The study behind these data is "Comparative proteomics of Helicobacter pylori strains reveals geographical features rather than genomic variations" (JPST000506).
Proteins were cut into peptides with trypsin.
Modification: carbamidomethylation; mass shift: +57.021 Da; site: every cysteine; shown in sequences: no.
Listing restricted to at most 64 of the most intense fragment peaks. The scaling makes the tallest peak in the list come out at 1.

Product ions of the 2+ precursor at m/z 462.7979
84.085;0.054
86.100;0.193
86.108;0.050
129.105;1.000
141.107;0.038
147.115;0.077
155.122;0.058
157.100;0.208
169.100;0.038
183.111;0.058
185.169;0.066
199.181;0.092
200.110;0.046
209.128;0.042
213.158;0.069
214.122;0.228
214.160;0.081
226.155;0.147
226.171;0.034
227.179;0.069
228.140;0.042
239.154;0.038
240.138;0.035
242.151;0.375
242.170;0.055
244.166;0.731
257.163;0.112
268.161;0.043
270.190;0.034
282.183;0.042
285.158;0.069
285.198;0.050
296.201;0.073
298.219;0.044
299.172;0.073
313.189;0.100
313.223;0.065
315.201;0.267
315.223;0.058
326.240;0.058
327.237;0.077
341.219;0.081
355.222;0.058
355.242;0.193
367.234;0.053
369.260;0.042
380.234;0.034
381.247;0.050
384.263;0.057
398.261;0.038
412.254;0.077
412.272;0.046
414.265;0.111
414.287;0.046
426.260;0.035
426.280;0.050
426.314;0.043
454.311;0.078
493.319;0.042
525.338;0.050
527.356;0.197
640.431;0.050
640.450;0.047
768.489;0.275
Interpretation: GVGAILVAPK (0.99)
Calculated monoisotopic mass: 923.5804 Da
Precursor mass error: +0.9 ppm
Explained intensity: 57%
Bonds covered: 8 of 9
Source protein: Ketol-acid reductoisomerase (NADP(+)) (ilvC, O25097)
Taxon: Helicobacter pylori
Neutral mass: 923.581 Da
Residues whose order the peaks leave open: G1-V2
Peak annotations: 147.115 is y1 | 244.166 is y2 | 315.201 is y3 | 414.265 is y4 | 527.356 is y5 | 640.431 is y6 | 768.489 is y8 | 214.122 is b3 | 285.158 is b4 | 226.155 is y2-18 | 380.234 is b5-18 | 493.319 is b6-18 | 129.105 is a2 | 257.163 is a4 | 213.158 is int. LV | 242.151 is int. GAI | 341.219 is int. VGAI | 381.247 is int. LVAP